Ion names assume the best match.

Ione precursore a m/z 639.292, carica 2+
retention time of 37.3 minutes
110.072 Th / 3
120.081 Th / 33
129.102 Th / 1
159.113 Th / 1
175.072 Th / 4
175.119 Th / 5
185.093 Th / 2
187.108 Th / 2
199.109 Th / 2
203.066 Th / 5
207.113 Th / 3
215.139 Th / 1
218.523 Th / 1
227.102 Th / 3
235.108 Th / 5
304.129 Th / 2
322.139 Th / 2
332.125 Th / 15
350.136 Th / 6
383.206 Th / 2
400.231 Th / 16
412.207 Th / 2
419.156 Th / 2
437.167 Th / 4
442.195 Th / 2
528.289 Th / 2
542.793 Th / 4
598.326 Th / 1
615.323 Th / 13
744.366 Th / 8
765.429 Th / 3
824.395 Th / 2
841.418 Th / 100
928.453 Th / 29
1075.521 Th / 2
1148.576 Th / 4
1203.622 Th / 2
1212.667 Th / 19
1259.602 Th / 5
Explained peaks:
m/z 175.119: y1 +R
m/z 400.231: y4 +PGA
m/z 528.289: y5 +Q
m/z 615.323: y6 +S
m/z 744.366: y7 +E
m/z 841.418: y8 +P
m/z 928.453: y9 +S
m/z 1075.521: y10 +F
m/z 203.066: b2 +DS
m/z 350.136: b3 +F
m/z 437.167: b4 +S
m/z 383.206: y4-NH3
m/z 824.395: y8-NH3
m/z 412.207: y8-H2O²⁺
m/z 332.125: b3-H2O
m/z 419.156: b4-H2O
m/z 175.072: a2
m/z 322.139: a3
m/z 185.093: internal SP
m/z 199.109: internal PE-CO
m/z 207.113: internal SF-CO
m/z 227.102: internal PE
m/z 235.108: internal SF
m/z 442.195: internal PESQ
m/z 120.081: imm. F
Call: DSFSPESQPGAR, secure, 99%
Modified residues: none; Formula: C53H80N16O21; Calculated monoisotopic mass: 1276.5684 Da; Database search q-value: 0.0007; Protein: Protein prune homolog 2 (PRUNE2, Q8WUY3); Protein's organism: Homo sapiens

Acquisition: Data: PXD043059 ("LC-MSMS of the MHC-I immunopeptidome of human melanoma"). The origin of the sample is Homo sapiens. Conditions of this sample: extract: MHC class I immunoprecipitated peptides. No protease was used to prepare these peptides. Analysis was carried out on orbitrap.